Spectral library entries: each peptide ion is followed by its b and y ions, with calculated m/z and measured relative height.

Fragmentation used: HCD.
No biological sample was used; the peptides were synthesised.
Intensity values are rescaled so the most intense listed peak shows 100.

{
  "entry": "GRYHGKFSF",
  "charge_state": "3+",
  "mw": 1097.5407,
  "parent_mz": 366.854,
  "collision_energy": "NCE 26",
  "mz_array": [166.086, 189.100, 214.130, 253.118, 257.630, 286.140, 350.188, 361.685, 377.193, 400.187, 423.722, 443.216, 467.238, 514.252, 528.282, 571.274, 585.303, 699.369, 722.362],
  "intensity_array": [99, 7, 11, 23, 35, 8, 63, 8, 8, 5, 77, 3, 100, 19, 4, 16, 30, 15, 1],
  "ion": ["y1", "b3^2", "b2", "y2", "b4^2", "b5^2", "b6^2", "y6^2", "b3", "y3", "b7^2", "y7^2", "b8^2", "b4", "y4", "b5", "y5", "b6", "y6"]
}

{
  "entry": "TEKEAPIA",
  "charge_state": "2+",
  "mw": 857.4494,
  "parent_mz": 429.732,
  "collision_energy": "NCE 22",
  "mz_array": [203.139, 231.098, 300.192, 328.666, 385.208, 559.272, 628.366, 656.325, 757.409, 769.409],
  "intensity_array": [6, 10, 6, 100, 16, 17, 20, 25, 3, 20],
  "ion": ["y2", "b2", "y3", "b6^2", "b7^2", "b5", "y6", "b6", "y7", "b7"]
}

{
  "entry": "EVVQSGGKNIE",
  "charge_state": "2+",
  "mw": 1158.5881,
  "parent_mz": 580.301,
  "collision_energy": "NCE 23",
  "mz_array": [148.060, 229.118, 261.145, 328.187, 416.712, 450.233, 456.245, 466.246, 506.775, 543.277, 560.304, 617.325, 704.357, 785.415, 832.416, 899.458, 931.484, 1012.542],
  "intensity_array": [37, 71, 10, 32, 18, 17, 13, 39, 17, 7, 16, 50, 100, 9, 58, 40, 51, 20],
  "ion": ["y1", "b2", "y2", "b3", "y8^2", "b9^2", "b4", "y9^2", "b10^2", "b5", "y5", "y6", "y7", "b8", "y8", "b9", "y9", "b10"]
}

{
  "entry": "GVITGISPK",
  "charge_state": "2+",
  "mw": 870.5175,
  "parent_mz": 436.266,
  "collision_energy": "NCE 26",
  "mz_array": [147.113, 157.097, 244.166, 270.181, 331.198, 358.221, 371.229, 428.250, 444.282, 501.303, 602.351, 715.435],
  "intensity_array": [1, 18, 19, 8, 15, 11, 6, 1, 4, 48, 100, 70],
  "ion": ["y1", "b2", "y2", "b3", "y3", "y7^2", "b4", "b5", "y4", "y5", "y6", "y7"]
}

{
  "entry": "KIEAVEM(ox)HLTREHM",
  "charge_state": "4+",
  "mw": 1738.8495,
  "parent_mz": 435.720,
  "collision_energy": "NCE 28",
  "mz_array": [150.058, 242.186, 287.117, 357.501, 371.229, 393.700, 400.515, 433.538, 442.266, 457.217, 462.229, 530.940, 535.747, 537.925, 541.334, 600.268, 649.803, 670.377, 673.309, 685.321, 727.377, 749.842, 786.393, 923.452],
  "intensity_array": [41, 8, 6, 33, 16, 24, 8, 12, 86, 16, 88, 47, 51, 35, 35, 100, 33, 16, 18, 61, 8, 37, 14, 6],
  "ion": ["y1", "b2", "y2", "y8^3", "b3", "y6^2", "y9^3", "y10^3", "b4", "y11^3", "y7^2", "b13^3", "y8^2", "y13^3", "b5", "y9^2", "y10^2", "b6", "y5", "y11^2", "b12^2", "y12^2", "y6", "y7"]
}

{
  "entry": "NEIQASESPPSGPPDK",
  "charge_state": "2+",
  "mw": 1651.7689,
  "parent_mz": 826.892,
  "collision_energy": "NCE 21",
  "mz_array": [147.113, 244.093, 357.177, 359.193, 456.245, 485.235, 513.267, 556.273, 600.299, 643.305, 648.807, 697.352, 705.349, 772.347, 794.404, 859.379, 881.436, 956.432, 1010.479, 1097.511, 1140.517, 1168.548, 1197.538, 1294.591, 1296.607, 1409.691],
  "intensity_array": [2, 40, 50, 3, 15, 24, 11, 37, 2, 13, 16, 8, 41, 16, 100, 43, 54, 2, 25, 58, 4, 55, 7, 2, 52, 7],
  "ion": ["y1", "b2", "b3", "y3", "y4", "b4", "y5", "b5", "y6", "b6", "y13^2", "y7", "y14^2", "b7", "y8", "b8", "y9", "b9", "y10", "y11", "b11", "y12", "b12", "b13", "y13", "y14"]
}

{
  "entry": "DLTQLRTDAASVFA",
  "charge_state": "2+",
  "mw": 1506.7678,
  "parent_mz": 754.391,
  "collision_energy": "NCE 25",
  "mz_array": [229.118, 237.123, 330.166, 336.192, 423.224, 458.225, 472.246, 494.261, 507.764, 543.283, 571.309, 586.799, 636.333, 709.867, 727.410, 828.457, 937.474, 943.484, 1014.521, 1050.558, 1085.559, 1172.591, 1178.616, 1271.659],
  "intensity_array": [5, 100, 3, 6, 3, 2, 1, 2, 9, 17, 3, 31, 7, 5, 5, 2, 3, 6, 9, 2, 20, 32, 3, 93],
  "ion": ["b2", "y2", "b3", "y3", "y4", "b4", "b8^2", "y5", "b9^2", "b10^2", "b5", "b11^2", "b12^2", "b13^2", "b6", "b7", "y9", "b8", "b9", "y10", "b10", "b11", "y11", "b12"]
}

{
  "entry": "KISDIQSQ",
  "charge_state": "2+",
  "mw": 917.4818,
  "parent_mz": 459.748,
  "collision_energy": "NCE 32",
  "mz_array": [147.076, 234.108, 242.186, 329.218, 362.167, 444.245, 557.329, 685.388, 772.420],
  "intensity_array": [100, 98, 8, 8, 4, 38, 40, 18, 9],
  "ion": ["y1", "y2", "b2", "b3", "y3", "b4", "b5", "b6", "b7"]
}

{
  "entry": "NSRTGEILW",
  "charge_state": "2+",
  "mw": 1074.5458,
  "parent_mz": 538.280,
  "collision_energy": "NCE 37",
  "mz_array": [205.097, 318.181, 323.151, 358.183, 516.253, 645.295, 758.379, 871.463],
  "intensity_array": [39, 10, 1, 4, 2, 100, 53, 23],
  "ion": ["y1", "y2", "b6^2", "b3", "b5", "b6", "b7", "b8"]
}

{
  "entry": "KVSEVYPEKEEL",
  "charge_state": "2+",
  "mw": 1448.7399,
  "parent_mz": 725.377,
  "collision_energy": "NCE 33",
  "mz_array": [132.102, 228.171, 315.203, 444.245, 518.282, 543.314, 595.309, 659.830, 706.377, 744.377, 803.430, 907.441, 932.472, 1006.509, 1060.567, 1189.610, 1222.584, 1321.652],
  "intensity_array": [24, 33, 9, 15, 55, 30, 24, 21, 48, 100, 3, 33, 21, 6, 6, 3, 21, 3],
  "ion": ["y1", "b2", "b3", "b4", "y4", "b5", "b10^2", "b11^2", "b6", "y6", "b7", "y7", "b8", "y8", "b9", "b10", "y10", "y11"]
}

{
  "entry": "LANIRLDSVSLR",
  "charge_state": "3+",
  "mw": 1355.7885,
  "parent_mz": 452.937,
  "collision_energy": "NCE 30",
  "mz_array": [175.119, 185.128, 299.171, 375.235, 473.277, 474.303, 529.819, 535.304, 561.336, 586.841, 622.359, 676.362, 789.446, 883.500],
  "intensity_array": [5, 10, 2, 6, 4, 2, 11, 1, 8, 91, 100, 3, 3, 2],
  "ion": ["y1", "b2", "b3", "y3", "y8^2", "y4", "y9^2", "b10^2", "y5", "y10^2", "y11^2", "y6", "y7", "b8"]
}

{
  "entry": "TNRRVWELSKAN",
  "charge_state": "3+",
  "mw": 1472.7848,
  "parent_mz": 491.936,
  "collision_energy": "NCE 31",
  "mz_array": [133.061, 204.098, 471.749, 528.300, 571.807, 635.854, 671.373],
  "intensity_array": [57, 19, 19, 10, 43, 100, 38],
  "ion": ["y1", "y2", "b7^2", "b4", "b9^2", "b10^2", "b11^2"]
}

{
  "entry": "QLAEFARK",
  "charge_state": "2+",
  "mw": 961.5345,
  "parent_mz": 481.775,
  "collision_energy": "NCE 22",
  "mz_array": [147.113, 242.150, 261.163, 303.214, 313.187, 325.685, 361.203, 374.251, 408.722, 417.745, 442.230, 521.319, 650.362, 721.399, 816.436, 834.483],
  "intensity_array": [7, 38, 1, 3, 11, 3, 15, 9, 24, 12, 5, 32, 28, 100, 4, 8],
  "ion": ["y1", "b2", "y4^2", "y2", "b3", "y5^2", "y6^2", "y3", "b7^2", "y7^2", "b4", "y4", "y5", "y6", "b7", "y7"]
}

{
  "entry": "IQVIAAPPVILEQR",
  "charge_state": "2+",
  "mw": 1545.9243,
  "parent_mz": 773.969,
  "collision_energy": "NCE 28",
  "mz_array": [242.150, 303.178, 341.218, 432.220, 454.302, 476.285, 525.340, 545.304, 596.377, 658.388, 854.509, 951.562, 1022.599, 1093.636, 1206.720, 1305.789],
  "intensity_array": [47, 2, 38, 1, 7, 10, 7, 2, 13, 1, 3, 100, 31, 38, 23, 18],
  "ion": ["b2", "y2", "b3", "y3", "b4", "y8^2", "b5", "y4", "b6", "y5", "y7", "y8", "y9", "y10", "y11", "y12"]
}